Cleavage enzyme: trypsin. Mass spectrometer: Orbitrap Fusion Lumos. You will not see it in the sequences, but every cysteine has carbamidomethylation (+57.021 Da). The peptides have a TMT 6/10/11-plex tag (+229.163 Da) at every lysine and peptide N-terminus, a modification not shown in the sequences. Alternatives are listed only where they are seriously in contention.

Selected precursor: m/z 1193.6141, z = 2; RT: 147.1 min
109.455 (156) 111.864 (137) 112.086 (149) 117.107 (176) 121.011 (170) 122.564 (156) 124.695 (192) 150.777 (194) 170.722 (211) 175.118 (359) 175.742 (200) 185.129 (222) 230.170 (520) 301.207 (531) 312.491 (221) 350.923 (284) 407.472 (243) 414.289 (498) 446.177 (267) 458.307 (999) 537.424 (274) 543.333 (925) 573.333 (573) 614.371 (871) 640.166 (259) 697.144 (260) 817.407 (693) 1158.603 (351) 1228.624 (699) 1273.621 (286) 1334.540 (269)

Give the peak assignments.
y1 +R	175.12
y4 +IAV	458.31
y5 +D	573.33
y7 +ED	817.41
y10 +LID	1158.60
y11 +D	1273.62
b1 +A	301.21
b2 +L	414.29
b3 +E	543.33
b4 +A	614.37
b9	1228.62
internal AL	185.13
imm R-NH3	112.09
whole tag	230.17

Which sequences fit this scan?
ALEALQEEDLIDEDDIAVR
Assignment confidence: 99%

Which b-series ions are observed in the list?
b1, b2, b3, b4 and b9.

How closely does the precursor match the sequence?
The m/z should be 1193.6130 in theory, so the error is +0.9 ppm.